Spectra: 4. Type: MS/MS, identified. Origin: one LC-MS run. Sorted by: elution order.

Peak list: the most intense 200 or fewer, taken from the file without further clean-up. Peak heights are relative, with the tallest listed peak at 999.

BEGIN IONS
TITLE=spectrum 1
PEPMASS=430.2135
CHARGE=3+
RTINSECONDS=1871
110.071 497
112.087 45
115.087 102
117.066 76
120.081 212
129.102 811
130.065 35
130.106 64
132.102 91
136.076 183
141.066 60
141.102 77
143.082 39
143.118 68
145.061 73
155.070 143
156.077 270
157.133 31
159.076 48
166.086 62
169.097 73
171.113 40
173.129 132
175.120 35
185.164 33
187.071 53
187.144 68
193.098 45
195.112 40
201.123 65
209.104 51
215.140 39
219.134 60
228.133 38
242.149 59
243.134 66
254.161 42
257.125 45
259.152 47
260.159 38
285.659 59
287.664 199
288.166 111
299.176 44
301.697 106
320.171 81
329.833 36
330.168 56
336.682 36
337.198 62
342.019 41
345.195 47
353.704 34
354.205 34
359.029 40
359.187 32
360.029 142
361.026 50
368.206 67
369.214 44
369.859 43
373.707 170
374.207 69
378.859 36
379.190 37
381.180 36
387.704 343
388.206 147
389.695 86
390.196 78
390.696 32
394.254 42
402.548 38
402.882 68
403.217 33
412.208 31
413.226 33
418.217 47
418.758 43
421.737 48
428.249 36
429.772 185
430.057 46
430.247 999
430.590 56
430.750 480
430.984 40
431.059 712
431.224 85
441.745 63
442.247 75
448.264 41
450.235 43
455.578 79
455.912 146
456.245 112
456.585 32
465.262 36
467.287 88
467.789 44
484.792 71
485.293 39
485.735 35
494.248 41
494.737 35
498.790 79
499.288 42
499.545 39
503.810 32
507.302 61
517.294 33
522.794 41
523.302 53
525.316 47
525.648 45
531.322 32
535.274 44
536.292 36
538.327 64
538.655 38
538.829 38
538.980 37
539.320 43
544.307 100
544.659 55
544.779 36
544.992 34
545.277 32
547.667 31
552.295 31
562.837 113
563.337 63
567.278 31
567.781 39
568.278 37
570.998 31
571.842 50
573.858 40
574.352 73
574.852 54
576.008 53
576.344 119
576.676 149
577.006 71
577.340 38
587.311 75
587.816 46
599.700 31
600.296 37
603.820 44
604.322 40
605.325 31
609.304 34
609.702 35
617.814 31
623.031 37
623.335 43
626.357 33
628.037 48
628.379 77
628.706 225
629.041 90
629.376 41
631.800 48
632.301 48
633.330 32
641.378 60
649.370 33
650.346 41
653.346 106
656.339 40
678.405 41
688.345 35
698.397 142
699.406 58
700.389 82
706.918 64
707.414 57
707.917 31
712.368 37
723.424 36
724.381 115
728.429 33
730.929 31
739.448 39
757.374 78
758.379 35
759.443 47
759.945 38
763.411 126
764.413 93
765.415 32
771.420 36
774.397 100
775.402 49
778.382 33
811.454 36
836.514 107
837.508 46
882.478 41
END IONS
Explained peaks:
* 110.071 = imm. H
* 112.087 = imm. R-NH3
* 136.076 = imm. Y
* 156.077 = y1
* 159.076 = a2
* 187.071 = b2
* 257.125 = y2
* 299.176 = y5 2+
* 441.745 = y8 2+
* 567.278 = b11 2+
* 567.781 = b11 2+ iso1
* 568.278 = b11 2+ iso2
* 600.296 = y11-H2O 2+
* 609.304 = y11 2+
* 712.368 = y6
* 811.454 = y7
* 882.478 = y8
Best candidate: ADGYAVDRAITH 90%

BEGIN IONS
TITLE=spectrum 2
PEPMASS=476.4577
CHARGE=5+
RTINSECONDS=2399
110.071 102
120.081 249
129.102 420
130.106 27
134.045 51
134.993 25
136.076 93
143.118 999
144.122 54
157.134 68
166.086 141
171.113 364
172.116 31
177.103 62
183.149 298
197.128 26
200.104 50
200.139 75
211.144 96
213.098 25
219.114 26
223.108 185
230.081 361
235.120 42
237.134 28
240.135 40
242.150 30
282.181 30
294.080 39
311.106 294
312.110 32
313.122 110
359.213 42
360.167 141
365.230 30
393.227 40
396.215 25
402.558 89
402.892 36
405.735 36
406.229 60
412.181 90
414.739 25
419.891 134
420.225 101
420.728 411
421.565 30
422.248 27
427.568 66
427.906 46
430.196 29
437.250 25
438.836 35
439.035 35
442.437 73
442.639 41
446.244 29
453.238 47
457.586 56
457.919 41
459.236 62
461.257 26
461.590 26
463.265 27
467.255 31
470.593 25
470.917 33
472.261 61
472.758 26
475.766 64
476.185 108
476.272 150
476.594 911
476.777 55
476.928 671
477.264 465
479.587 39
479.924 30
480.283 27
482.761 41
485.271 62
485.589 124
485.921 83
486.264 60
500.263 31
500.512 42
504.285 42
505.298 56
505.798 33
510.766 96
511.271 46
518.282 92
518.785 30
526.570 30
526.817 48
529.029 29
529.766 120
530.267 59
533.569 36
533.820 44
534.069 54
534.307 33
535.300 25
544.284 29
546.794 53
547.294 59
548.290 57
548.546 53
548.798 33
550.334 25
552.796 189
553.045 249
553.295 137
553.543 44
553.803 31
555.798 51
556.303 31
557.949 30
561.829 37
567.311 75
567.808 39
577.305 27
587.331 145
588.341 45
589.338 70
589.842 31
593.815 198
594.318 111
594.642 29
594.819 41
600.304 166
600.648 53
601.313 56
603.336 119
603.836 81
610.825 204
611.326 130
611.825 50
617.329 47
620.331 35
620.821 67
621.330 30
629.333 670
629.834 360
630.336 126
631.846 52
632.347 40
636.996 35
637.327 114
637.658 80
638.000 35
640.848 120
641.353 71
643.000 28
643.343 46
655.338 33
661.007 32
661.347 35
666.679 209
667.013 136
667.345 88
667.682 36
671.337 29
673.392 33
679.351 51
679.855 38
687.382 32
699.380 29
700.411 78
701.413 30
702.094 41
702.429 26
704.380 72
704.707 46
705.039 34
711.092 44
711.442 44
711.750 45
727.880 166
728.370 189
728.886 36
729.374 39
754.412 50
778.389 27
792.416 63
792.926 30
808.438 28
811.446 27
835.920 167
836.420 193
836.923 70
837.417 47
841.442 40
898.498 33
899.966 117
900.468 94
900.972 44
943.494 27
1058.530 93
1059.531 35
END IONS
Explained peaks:
* 110.071 = imm. H
* 143.118 = a2
* 144.122 = a2 iso1
* 171.113 = b2
* 172.116 = b2 iso1
* 282.181 = internal-PIA
* 359.213 = y6 2+
* 442.437 = y20 5+
* 442.639 = y20 5+ iso1
* 453.238 = y12 3+
* 467.255 = y8 2+
* 485.589 = y13 3+
* 485.921 = y13 3+ iso1
* 510.766 = y9 2+
* 511.271 = y9 2+ iso1
* 567.311 = y10 2+
* 567.808 = y10 2+ iso1
* 610.825 = y11 2+
* 611.326 = y11 2+ iso1
* 611.825 = y11 2+ iso2
* 643.000 = y17 3+
* 666.679 = y18 3+
* 667.013 = y18 3+ iso1
* 667.345 = y18 3+ iso2
* 667.682 = y18 3+ iso3
* 679.351 = y12 2+
* 679.855 = y12 2+ iso1
* 704.380 = y19 3+
* 727.880 = y13 2+
* 835.920 = y15 2+
* 836.420 = y15 2+ iso1
* 836.923 = y15 2+ iso2
* 837.417 = y15 2+ iso3
* 899.966 = y16 2+
* 900.468 = y16 2+ iso1
* 900.972 = y16 2+ iso2
Best candidate: AVPIAQKSEPHSLSSEALMRRA 99%
Further peaks fit a co-eluting peptide: GLAKDDQLKVHGF/3 at m/z 476.59, with y1 166.086, y2 223.108, b3 242.150, y3 360.167, y4 459.236, b5 485.271, y5 587.331, y6 700.411, b8 841.442, y8 943.494, y9 1058.530

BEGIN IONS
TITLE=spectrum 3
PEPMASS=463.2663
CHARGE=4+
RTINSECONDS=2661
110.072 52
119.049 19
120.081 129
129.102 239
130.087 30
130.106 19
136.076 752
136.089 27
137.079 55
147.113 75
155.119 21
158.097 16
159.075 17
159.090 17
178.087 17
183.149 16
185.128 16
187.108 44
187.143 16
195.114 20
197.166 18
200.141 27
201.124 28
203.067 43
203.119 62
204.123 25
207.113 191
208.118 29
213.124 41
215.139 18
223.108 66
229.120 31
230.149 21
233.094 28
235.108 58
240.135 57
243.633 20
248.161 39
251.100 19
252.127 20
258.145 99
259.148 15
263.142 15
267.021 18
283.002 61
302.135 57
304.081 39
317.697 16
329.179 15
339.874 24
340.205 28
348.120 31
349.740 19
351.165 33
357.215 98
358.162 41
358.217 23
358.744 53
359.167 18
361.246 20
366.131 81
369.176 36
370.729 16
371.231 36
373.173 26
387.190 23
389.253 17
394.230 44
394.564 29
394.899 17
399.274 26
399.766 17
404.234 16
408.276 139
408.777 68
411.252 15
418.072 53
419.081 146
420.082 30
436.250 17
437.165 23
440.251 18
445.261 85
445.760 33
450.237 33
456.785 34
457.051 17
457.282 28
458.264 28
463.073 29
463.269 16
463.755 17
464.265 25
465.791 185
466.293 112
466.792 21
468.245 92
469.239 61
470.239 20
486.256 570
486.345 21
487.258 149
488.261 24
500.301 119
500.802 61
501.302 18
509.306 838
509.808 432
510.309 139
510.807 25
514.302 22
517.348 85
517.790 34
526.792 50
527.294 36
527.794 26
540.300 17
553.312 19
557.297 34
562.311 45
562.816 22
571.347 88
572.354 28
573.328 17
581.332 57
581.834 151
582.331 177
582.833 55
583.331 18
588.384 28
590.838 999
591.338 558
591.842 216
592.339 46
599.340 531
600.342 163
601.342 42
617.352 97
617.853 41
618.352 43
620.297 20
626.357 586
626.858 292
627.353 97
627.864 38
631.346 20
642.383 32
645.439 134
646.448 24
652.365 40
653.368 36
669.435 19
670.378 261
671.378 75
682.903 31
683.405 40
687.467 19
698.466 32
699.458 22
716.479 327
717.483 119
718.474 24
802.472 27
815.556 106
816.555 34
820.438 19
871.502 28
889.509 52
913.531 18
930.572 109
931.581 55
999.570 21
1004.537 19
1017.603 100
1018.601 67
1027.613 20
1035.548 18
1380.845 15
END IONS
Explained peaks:
* 129.102 = y1-H2O
* 130.087 = y1-NH3
* 130.106 = y1-H2O iso1
* 136.076 = imm. Y
* 137.079 = imm. Y iso1
* 147.113 = y1
* 185.128 = internal-IA
* 187.143 = internal-LT-CO
* 200.141 = internal-AK
* 201.124 = internal-EV-CO
* 203.067 = internal-SD
* 207.113 = internal-AY-CO
* 208.118 = internal-AY-CO iso1
* 215.139 = internal-LT
* 229.120 = internal-EV
* 230.149 = a2
* 235.108 = internal-AY
* 240.135 = b2-H2O
* 243.633 = b4 2+
* 248.161 = y2
* 258.145 = b2
* 259.148 = b2 iso1
* 302.135 = internal-SDV
* 339.874 = y9 3+
* 340.205 = y9 3+ iso1
* 348.120 = internal-YSD-H2O
* 349.740 = y6-H2O 2+
* 357.215 = b3
* 358.162 = internal-EVE
* 358.217 = b3 iso1
* 358.744 = y6 2+
* 359.167 = internal-EVE iso1
* 361.246 = y3
* 366.131 = internal-YSD
* 373.173 = internal-SDVA
* 394.230 = y10 3+
* 394.564 = y10 3+ iso1
* 394.899 = y10 3+ iso2
* 399.274 = y7-H2O 2+
* 399.766 = y7-NH3 2+
* 408.276 = y7 2+
* 408.777 = y7 2+ iso1
* 437.165 = internal-AYSD
* 456.785 = y8-H2O 2+
* 457.282 = y8-H2O 2+ iso1
* 458.264 = a4
* 463.269 = p 4+
* 465.791 = y8 2+
* 466.293 = y8 2+ iso1
* 466.792 = y8 2+ iso2
* 468.245 = b4-H2O
* 486.256 = b4
* 487.258 = b4 iso1
* 488.261 = b4 iso2
* 500.301 = y9-H2O 2+
* 500.802 = y9-H2O 2+ iso1
* 501.302 = y9-H2O 2+ iso2
* 509.306 = y9 2+
* 509.808 = y9 2+ iso1
* 510.309 = y9 2+ iso2
* 510.807 = y9 2+ iso3
* 517.348 = y4
* 571.347 = a5
* 572.354 = a5 iso1
* 581.332 = b5-H2O
* 581.834 = y10-H2O 2+
* 582.331 = y10-NH3 2+
* 582.833 = y10-NH3 2+ iso1
* 583.331 = y10-NH3 2+ iso2
* 590.838 = y10 2+
* 591.338 = y10 2+ iso1
* 591.842 = y10 2+ iso2
* 592.339 = y10 2+ iso3
* 599.340 = b5
* 600.342 = b5 iso1
* 601.342 = b5 iso2
* 617.352 = y11-H2O 2+
* 617.853 = y11-H2O 2+ iso1
* 618.352 = y11-H2O 2+ iso2
* 626.357 = y11 2+
* 626.858 = y11 2+ iso1
* 642.383 = a6
* 645.439 = y5
* 646.448 = y5 iso1
* 652.365 = b6-H2O
* 670.378 = b6
* 671.378 = b6 iso1
* 682.903 = y12 2+
* 683.405 = y12 2+ iso1
* 698.466 = y6-H2O
* 699.458 = y6-NH3
* 716.479 = y6
* 717.483 = y6 iso1
* 815.556 = y7
* 816.555 = y7 iso1
* 930.572 = y8
* 931.581 = y8 iso1
* 1017.603 = y9
* 1018.601 = y9 iso1
Best candidate: KEVEIAYSDVAKRLTK 99%

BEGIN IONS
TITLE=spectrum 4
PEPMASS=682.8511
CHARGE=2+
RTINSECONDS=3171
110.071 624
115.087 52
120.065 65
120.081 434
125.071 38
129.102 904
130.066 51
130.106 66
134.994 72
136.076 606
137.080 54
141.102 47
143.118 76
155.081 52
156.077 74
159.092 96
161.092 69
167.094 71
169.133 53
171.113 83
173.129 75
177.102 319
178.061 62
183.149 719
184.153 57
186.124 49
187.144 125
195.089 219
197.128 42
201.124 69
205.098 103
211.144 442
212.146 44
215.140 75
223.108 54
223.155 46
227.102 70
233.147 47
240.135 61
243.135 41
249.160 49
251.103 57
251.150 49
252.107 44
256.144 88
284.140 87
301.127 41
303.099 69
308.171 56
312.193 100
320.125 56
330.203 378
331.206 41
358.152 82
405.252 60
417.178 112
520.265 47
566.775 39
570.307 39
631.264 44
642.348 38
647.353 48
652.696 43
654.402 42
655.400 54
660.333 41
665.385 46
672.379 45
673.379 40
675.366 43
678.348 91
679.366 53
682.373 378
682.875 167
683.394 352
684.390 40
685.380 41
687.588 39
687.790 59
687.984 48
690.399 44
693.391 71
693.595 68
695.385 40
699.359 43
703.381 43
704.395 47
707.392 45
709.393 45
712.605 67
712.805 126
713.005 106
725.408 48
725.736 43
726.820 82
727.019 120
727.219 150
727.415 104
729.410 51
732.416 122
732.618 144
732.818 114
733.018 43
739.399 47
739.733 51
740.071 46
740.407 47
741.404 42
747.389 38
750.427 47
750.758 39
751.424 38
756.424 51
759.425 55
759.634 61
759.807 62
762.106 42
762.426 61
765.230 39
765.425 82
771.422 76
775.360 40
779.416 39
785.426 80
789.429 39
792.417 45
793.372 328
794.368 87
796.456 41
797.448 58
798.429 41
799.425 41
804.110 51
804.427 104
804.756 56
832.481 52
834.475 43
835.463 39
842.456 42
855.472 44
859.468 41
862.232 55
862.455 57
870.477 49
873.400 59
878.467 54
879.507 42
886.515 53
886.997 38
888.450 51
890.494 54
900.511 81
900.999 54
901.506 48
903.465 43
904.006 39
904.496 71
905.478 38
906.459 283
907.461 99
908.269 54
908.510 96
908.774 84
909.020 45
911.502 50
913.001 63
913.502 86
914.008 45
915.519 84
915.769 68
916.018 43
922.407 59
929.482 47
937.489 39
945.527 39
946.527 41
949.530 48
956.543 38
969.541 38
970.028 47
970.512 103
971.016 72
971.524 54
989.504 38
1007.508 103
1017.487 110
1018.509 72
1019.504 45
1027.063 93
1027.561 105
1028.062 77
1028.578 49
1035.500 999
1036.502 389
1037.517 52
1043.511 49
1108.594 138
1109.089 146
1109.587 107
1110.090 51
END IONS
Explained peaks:
* 120.065 = y1
* 136.076 = imm. Y
* 137.080 = imm. Y iso1
* 215.140 = y2-H2O
* 233.147 = y2
* 312.193 = y3-H2O
* 330.203 = y3
* 331.206 = y3 iso1
* 405.252 = b3
* 566.775 = b10 2+
* 660.333 = b6-H2O
* 678.348 = b6
* 775.360 = b7-H2O
* 793.372 = b7
* 794.368 = b7 iso1
* 878.467 = a8
* 888.450 = b8-H2O
* 906.459 = b8
* 907.461 = b8 iso1
* 1007.508 = a9
* 1017.487 = b9-H2O
* 1035.500 = b9
* 1036.502 = b9 iso1
Best candidate: KYIDSADLEPIT 99%

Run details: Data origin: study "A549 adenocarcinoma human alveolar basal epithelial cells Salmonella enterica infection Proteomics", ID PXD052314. Species in the dataset: Escherichia coli and Homo sapiens. A549 cells infected with Salmonella enterica; MAPP proteasome-peptide isolation, proteasome pull-down and whole-cell extract; trypsin digestion for shotgun; label-free LC-MS/MS on Orbitrap Exploris 480. Digestion: none; peptides measured without protease treatment. Spectra were recorded on Orbitrap Exploris 480 using HCD fragmentation.